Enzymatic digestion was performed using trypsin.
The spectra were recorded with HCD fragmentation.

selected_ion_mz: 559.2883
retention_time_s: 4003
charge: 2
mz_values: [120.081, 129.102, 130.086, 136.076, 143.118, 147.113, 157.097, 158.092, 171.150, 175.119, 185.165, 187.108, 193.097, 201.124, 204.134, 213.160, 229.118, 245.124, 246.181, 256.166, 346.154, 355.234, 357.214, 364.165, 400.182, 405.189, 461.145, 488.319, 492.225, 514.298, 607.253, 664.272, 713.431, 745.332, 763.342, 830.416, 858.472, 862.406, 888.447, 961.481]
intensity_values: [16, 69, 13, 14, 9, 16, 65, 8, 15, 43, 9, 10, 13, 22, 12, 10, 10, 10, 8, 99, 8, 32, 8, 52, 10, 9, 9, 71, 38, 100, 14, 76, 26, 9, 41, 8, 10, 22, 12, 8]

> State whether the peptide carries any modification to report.
Yes, the peptide bears carbamylation on the N-terminus and carbamidomethylation on C9.

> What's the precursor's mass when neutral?
In daltons, 1116.562, from (m/z − 1.00728) × 2.

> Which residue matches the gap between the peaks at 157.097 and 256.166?
The separation is 99.069, consistent with valine (V) at residue mass 99.068.

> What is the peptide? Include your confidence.
[Carbamyl]-LVVVGDGAC[Carbamidomethyl]GK
Assignment confidence: 0.99
Alternatives: none

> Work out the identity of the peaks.
- 129.102: a_1
- 130.086: y_1-NH3
- 147.113: y_1
- 157.097: b_1
- 187.108: y_2-NH3
- 204.134: y_2
- 256.166: b_2
- 346.154: y_3-H2O
- 355.234: b_3
- 364.165: y_3
- 492.225: y_5
- 607.253: y_6
- 664.272: y_7
- 745.332: y_8-H2O
- 763.342: y_8
- 862.406: y_9
- 961.481: y_10